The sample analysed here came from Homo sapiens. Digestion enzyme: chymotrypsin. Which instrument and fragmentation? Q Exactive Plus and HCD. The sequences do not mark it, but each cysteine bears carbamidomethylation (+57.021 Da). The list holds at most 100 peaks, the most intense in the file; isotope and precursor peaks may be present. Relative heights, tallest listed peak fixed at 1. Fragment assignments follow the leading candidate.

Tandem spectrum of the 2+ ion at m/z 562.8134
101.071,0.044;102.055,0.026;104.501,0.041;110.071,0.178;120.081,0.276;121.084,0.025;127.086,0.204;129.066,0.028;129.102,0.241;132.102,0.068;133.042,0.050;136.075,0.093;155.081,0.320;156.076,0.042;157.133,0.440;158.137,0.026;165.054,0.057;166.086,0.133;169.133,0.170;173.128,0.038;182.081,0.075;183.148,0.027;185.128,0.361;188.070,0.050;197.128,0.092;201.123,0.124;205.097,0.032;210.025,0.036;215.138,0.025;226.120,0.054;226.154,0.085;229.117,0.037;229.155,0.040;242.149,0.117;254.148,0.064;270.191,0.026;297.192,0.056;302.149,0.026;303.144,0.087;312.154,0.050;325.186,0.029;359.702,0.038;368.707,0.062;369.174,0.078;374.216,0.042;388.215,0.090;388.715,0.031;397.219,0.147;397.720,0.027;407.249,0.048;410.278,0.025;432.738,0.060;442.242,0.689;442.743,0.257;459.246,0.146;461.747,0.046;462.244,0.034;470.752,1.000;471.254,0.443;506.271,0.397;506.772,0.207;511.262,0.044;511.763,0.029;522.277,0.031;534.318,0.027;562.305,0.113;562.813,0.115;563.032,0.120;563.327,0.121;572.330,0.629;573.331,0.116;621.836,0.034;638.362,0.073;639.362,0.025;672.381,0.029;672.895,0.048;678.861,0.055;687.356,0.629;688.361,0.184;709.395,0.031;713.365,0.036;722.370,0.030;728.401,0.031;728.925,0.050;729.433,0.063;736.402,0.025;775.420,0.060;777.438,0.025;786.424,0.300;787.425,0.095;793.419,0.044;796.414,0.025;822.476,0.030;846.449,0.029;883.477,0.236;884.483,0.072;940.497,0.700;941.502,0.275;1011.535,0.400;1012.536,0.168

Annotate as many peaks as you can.
101.071 internal AG-CO, 110.071 Imm-H, 120.081 Imm-F, 121.084 Imm-F 13C, 127.086 internal GP-CO, 129.066 internal AG, 155.081 internal GP, 157.133 a2, 158.137 a2 13C, 166.086 y1, 169.133 internal PV-CO, 185.128 b2, 197.128 internal PV, 201.123 internal DI-CO, 226.120 internal AGP, 229.117 internal DI, 242.149 b3, 254.148 internal GPV, 270.191 internal IR, 303.144 y2, 312.154 internal PVD, 325.186 internal AGPV, 369.174 internal GPVD, 407.249 internal IRH, 442.242 y7++, 442.743 y7++ 13C, 459.246 y3, 461.747 y8-H2O++, 470.752 y8++, 471.254 y8++ 13C, 506.271 y9++, 506.772 y9++ 13C, 522.277 internal DIRH, 562.813 precursor++, 572.330 y4, 573.331 y4 13C, 687.356 y5, 688.361 y5 13C, 786.424 y6, 787.425 y6 13C, 822.476 b8, 883.477 y7, 884.483 y7 13C, 940.497 y8, 941.502 y8 13C, 1011.535 y9, 1012.536 y9 13C

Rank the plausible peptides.
IAGPVDIRHF
P(correct): 99%